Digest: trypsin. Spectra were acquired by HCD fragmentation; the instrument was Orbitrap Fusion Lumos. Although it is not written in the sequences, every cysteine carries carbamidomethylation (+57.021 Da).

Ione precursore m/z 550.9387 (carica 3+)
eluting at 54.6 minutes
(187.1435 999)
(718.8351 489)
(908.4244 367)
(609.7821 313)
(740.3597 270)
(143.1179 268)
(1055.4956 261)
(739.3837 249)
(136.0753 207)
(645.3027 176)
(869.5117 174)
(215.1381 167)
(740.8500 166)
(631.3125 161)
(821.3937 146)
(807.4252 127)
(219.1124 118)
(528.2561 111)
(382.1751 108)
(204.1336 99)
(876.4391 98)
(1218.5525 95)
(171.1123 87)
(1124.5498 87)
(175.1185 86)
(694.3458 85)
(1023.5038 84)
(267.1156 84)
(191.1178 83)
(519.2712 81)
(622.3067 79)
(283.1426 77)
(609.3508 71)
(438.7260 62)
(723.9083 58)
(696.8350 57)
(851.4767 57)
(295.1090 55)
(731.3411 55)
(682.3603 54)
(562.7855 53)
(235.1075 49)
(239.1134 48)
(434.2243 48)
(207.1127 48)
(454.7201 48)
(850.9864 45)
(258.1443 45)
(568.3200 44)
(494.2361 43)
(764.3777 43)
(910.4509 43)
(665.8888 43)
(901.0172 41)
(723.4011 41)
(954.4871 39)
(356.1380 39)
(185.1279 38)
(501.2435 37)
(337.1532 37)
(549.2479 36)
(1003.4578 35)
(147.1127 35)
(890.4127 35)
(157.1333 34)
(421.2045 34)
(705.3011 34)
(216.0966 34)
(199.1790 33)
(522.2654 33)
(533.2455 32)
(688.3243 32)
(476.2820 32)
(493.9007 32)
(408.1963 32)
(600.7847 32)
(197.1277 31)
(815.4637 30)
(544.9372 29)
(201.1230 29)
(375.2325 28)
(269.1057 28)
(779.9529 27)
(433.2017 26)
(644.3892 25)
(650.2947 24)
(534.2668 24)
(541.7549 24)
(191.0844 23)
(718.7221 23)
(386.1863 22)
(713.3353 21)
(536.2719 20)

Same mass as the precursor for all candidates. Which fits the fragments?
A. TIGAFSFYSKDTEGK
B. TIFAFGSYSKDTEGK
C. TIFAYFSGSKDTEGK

C
Matches (b and y ions) = 7 for A, 10 for B and 15 for C.

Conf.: 99%
Ions assigned: 147.1127 is y1, 204.1336 is y2, 434.2243 is y4, 549.2479 is y5, 764.3777 is y7, 821.3937 is y8, 908.4244 is y9, 454.7201 is y9++, 1055.4956 is y10, 528.2561 is y10++, 1218.5525 is y11, 609.7821 is y11++, 645.3027 is y12++, 718.8351 is y13++, 215.1381 is b2, 890.4127 is y9-H2O, 197.1277 is b2-H2O, 600.7847 is b11-NH3++, 187.1435 is a2, 544.9372 is precursor-H2O+++, 191.1178 is internal-FA-CO, 207.1127 is internal-AY-CO, 219.1124 is internal-FA, 235.1075 is internal-AY, 382.1751 is internal-FAY, 136.0753 is imm. Y